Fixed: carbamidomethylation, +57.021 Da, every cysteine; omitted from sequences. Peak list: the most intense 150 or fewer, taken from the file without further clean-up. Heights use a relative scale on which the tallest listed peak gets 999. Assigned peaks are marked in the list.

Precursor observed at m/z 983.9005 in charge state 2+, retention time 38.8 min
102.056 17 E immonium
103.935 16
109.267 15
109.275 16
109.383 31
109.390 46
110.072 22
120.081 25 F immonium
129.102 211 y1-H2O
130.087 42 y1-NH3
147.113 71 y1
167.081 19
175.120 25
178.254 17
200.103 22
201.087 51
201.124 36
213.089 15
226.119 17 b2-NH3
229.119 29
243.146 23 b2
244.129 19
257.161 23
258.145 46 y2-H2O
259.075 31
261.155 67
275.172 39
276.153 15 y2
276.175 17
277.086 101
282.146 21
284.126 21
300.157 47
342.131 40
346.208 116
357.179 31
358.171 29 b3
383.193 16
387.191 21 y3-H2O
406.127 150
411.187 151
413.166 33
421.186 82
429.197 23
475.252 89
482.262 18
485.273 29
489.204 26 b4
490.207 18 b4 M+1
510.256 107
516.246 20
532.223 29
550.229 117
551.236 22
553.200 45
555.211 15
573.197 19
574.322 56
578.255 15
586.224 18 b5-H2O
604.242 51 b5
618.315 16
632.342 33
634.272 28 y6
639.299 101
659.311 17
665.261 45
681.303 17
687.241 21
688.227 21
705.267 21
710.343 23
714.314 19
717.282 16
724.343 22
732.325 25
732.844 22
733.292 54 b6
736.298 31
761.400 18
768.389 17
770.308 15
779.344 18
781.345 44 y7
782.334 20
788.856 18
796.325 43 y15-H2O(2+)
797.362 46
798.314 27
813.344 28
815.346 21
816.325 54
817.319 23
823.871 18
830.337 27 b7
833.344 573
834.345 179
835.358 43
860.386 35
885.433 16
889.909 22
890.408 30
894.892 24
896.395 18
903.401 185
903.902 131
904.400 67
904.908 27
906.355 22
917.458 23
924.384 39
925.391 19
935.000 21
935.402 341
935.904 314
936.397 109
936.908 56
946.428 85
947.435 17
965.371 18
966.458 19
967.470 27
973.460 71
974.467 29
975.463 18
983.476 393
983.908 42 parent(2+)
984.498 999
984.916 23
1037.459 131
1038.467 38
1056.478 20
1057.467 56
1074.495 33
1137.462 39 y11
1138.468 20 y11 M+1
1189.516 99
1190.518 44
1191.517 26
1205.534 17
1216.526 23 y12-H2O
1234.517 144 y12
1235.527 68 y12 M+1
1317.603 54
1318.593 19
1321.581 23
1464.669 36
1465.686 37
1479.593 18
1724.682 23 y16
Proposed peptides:
1. KNDMDEPPSGDFGGDEEK, 90%
PTMs: none; Chemical formula: C80H119N21O35S; Monoisotopic mass: 1965.7898 Da; Mass error: -1.7 ppm; Share of listed intensity explained: 14%; From protein: Chromodomain-helicase-DNA-binding protein 4 (CHD4, Q14839); Protein's organism: Homo sapiens

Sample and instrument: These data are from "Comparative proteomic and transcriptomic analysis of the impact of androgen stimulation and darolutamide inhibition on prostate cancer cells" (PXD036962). The biological source of the sample is Homo sapiens. Recorded for this sample: strain: VCaP; material: prostate cancer cell line. Proteolysis was carried out with trypsin. The peptide ions were fragmented by HCD; the mass spectrometer was Q Exactive Plus.